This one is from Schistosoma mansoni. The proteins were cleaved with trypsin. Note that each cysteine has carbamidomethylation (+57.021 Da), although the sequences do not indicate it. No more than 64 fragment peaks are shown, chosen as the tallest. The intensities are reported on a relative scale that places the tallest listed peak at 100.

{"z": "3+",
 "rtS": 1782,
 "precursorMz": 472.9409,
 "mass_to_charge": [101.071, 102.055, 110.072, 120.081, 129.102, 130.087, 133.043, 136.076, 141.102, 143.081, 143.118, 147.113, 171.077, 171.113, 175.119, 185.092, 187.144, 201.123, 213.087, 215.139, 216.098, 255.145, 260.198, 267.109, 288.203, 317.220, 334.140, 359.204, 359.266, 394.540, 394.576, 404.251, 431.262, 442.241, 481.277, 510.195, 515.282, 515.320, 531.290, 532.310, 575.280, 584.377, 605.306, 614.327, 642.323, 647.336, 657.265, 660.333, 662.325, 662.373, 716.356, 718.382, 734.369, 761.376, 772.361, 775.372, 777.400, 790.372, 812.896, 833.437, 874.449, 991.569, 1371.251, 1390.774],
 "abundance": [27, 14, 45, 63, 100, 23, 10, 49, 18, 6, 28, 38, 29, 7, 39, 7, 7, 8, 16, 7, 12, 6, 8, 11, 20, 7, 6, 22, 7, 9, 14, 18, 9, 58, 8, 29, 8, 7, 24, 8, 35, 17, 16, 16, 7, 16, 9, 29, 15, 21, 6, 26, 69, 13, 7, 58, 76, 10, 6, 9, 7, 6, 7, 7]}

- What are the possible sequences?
    LKQTLVSDQSGIK [very strong]

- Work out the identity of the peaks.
  imm Q (101.071), y1-H2O (129.102), y1-NH3 (130.087), y1 (147.113), y2 (260.198), y3 (317.220), y4 (404.251), y5-NH3 (515.282), y5 (532.310), b5 (584.377), y6 (647.336), y7-H2O (716.356), y7 (734.369), y8 (833.437)

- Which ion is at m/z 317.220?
  m/z 317.220 corresponds to y3, i.e. the last 3 residues (GIK), charge 1+.